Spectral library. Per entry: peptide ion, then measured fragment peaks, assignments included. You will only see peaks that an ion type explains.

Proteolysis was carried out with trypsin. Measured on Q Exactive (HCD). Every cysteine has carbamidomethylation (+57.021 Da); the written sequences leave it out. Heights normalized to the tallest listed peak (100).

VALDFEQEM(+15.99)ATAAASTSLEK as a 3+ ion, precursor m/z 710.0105
147.11 ... 40 = y1+, 171.11 ... 78 = b2+, 212.10 ... 11 = int. AAS-H2O, 230.11 ... 10 = int. AAS,
244.13 ... 9 = int. ATA, 258.14 ... 28 = y2-H2O+, 276.16 ... 23 = y2+, 300.16 ... 24 = int. ALD,
389.24 ... 24 = y3+, 392.14 ... 12 = int. DFE, 399.23 ... 19 = b4+, 405.18 ... 9 = int. FEQ,
476.27 ... 32 = y4+, 577.32 ... 30 = y5+, 664.35 ... 82 = y6+, 675.33 ... 24 = b6+,
717.38 ... 12 = y7-H2O+, 735.39 ... 86 = y7+, 806.43 ... 100 = y8+, 877.47 ... 56 = y9+,
914.42 ... 17 = b8-H2O+, 932.44 ... 77 = b8+, 978.51 ... 26 = y10+, 1132.50 ... 10 = b10-H2O+
Confidence: 0.99

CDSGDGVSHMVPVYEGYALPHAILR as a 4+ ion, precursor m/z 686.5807
193.10 ... 3 = int. GY-CO, 197.13 ... 12 = int. VP, 207.12 ... 2 = int. PH-CO, 221.09 ... 4 = int. GY,
225.10 ... 4 = int. SH, 235.11 ... 2 = int. YA, 235.12 ... 11 = int. PH, 265.12 ... 6 = int. YE-CO,
271.18 ... 2 = y2-NH3+, 288.20 ... 15 = y2+, 292.13 ... 8 = int. GYA, 293.11 ... 9 = int. YE,
305.20 ... 10 = y5++, 306.16 ... 3 = int. PHA, 332.12 ... 3 = int. YEG-H2O, 350.13 ... 12 = int. YEG,
353.72 ... 16 = y6++, 360.19 ... 6 = int. PVY, 401.29 ... 4 = y3+, 410.26 ... 2 = y7++,
419.24 ... 4 = int. ALPH, 421.17 ... 3 = int. EGYA, 472.32 ... 13 = y4+, 489.24 ... 5 = int. PVYE,
532.32 ... 4 = int. PHAIL, 546.26 ... 3 = int. PVYEG, 555.83 ... 2 = y10++, 609.38 ... 9 = y5+,
689.41 ... 4 = y6-NH3+, 701.88 ... 3 = y12++, 706.44 ... 100 = y6+, 819.52 ... 18 = y7+,
887.33 ... 2 = a9+, 890.56 ... 26 = y8+, 915.33 ... 6 = b9+, 1046.37 ... 4 = b10+,
1053.62 ... 8 = y9+, 1110.64 ... 26 = y10+, 1145.43 ... 5 = b11+, 1221.67 ... 2 = y11-H2O+,
1239.68 ... 13 = y11+, 1402.75 ... 13 = y12+, 1501.82 ... 2 = y13+, 1502.82 ... 2 = y13+ 13C,
1598.87 ... 4 = y14+
Confidence: 0.99